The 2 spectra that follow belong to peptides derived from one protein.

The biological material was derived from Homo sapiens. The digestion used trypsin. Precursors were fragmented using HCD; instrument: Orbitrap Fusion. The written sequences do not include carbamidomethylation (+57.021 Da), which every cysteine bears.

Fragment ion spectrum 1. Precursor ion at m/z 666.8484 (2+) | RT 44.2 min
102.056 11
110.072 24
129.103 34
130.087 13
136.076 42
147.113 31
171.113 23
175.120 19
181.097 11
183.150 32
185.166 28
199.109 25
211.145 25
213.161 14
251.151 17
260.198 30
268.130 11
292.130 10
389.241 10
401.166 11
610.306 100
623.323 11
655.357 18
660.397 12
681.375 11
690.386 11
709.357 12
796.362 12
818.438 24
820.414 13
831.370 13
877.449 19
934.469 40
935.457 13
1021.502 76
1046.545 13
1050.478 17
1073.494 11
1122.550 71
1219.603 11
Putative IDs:
1) LPTSGGCSALELK	99%
Identified fragments: 102.06 imm E; 129.10 y1-H2O; 130.09 y1-NH3; 147.11 y1; 171.11 int PT-CO; 181.10 int PT-H2O; 183.15 a2; 199.11 int PT; 211.15 b2; 260.20 y2; 389.24 y3; 610.31 y12^2; 660.40 y6; 831.37 b9; 877.45 y8; 934.47 y9; 1021.50 y10; 1073.49 b11; 1122.55 y11; 1219.60 y12

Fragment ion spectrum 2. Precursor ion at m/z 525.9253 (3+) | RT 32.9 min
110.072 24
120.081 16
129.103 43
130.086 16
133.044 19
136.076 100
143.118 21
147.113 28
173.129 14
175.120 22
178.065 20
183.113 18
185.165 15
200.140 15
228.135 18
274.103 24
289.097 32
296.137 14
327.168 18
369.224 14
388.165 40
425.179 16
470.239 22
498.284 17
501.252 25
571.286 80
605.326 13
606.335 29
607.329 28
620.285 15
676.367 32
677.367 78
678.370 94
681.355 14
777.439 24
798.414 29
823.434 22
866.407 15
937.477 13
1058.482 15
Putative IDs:
1) CQVIYNGGITGHEK	99%
Identified fragments: 110.07 imm H; 129.10 y1-H2O; 130.09 y1-NH3; 133.04 a1; 136.08 imm Y; 147.11 y1; 228.14 int GGI; 289.10 b2; 296.14 int TGH; 388.17 b3; 425.18 int TGHE; 470.24 y4; 501.25 b4; 571.29 y5; 798.41 y8

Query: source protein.
Arsenite methyltransferase (AS3MT, Q9HBK9).

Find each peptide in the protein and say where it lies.
CQVIYNGGITGHEK (271-284), LPTSGGCSALELK (328-340).

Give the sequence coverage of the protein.
The covered part amounts to 27 of 375 residues (7%).